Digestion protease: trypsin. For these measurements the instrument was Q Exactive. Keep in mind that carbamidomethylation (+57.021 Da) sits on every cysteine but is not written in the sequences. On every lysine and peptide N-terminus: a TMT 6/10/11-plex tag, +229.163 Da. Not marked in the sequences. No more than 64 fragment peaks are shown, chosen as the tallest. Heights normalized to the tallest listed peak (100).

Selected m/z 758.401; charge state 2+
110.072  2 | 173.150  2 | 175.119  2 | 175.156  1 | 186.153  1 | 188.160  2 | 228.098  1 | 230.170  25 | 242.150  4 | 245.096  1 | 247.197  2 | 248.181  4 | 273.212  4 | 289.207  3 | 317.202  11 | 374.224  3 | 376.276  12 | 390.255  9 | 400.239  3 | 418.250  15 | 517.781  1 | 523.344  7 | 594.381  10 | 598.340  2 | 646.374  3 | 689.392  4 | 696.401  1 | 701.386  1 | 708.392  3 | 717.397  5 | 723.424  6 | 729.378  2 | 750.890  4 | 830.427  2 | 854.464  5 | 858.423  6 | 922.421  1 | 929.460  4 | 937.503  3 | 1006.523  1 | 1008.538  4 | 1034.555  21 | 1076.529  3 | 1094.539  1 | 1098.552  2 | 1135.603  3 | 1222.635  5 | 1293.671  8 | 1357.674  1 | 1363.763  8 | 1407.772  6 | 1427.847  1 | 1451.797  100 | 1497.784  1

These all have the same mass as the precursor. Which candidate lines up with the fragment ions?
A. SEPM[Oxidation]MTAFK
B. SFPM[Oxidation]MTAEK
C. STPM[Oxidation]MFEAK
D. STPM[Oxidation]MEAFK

(D)

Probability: 0.95
Peaks accounted for:
230.170	tag ion
289.207	a1
317.202	b1
376.276	y1
390.255	a2
400.239	b2-H2O
418.250	b2
523.344	y2
594.381	y3
598.340	b4-CH4SO
723.424	y4
729.378	b5-CH4SO
854.464	y5
858.423	b6-CH4SO
922.421	b6
929.460	b7-CH4SO
937.503	y6-CH4SO
1034.555	y7-CH4SO
1076.529	b8-CH4SO
1098.552	y7
1135.603	y8-CH4SO